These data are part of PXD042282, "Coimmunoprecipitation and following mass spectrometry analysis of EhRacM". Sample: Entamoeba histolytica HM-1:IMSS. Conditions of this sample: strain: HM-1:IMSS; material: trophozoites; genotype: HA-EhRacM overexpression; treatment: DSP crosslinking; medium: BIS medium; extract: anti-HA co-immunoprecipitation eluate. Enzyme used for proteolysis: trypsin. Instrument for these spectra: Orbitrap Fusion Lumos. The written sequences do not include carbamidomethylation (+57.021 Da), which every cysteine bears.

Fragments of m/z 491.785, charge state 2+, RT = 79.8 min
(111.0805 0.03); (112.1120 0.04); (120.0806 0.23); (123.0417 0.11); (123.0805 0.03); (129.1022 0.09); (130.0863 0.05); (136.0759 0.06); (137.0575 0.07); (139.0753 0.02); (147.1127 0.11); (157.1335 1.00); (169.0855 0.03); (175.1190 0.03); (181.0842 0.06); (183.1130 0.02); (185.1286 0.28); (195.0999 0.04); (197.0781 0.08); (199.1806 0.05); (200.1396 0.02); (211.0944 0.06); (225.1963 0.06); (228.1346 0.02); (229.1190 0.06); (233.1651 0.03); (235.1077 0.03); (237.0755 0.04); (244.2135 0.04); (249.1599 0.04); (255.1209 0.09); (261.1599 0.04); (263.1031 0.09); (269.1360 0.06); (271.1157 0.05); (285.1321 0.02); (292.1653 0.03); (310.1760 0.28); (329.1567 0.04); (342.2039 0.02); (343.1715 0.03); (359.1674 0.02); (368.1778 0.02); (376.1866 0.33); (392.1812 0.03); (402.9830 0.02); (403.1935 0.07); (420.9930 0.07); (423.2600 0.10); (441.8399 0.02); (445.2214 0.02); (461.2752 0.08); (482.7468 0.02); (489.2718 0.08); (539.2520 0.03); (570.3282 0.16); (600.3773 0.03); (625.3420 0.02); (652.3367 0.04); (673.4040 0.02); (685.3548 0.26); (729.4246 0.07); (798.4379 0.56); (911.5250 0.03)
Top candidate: ALLDFLYK
Estimated confidence: secure, 99%
Modified residues: none
Calculated monoisotopic mass: 981.5535 Da
Matched intensity: 70%
Backbone bonds with an ion: 7 of 7
From protein: Protein RFT1 homolog (EHI_151240, C4LSG7)
Residues: 315-322
Taxon: Entamoeba histolytica
Residues the ladder does not order: none
Marked peaks: 157.1335 a2, 798.4379 y6, 376.1866 int LDF, 310.1760 y2, 185.1286 b2, 685.3548 y5, 120.0806 imm F, 570.3282 y4, 147.1127 y1, 423.2600 y3, 129.1022 y1-H2O, 263.1031 int DF, 489.2718 int LLDF, 136.0759 imm Y, 229.1190 int LD, 130.0863 y1-NH3, 261.1599 int FL, 235.1077 int DF-CO, 539.2520 int DFLY, 292.1653 y2-H2O, 911.5250 y7, 233.1651 int FL-CO, 342.2039 int LLD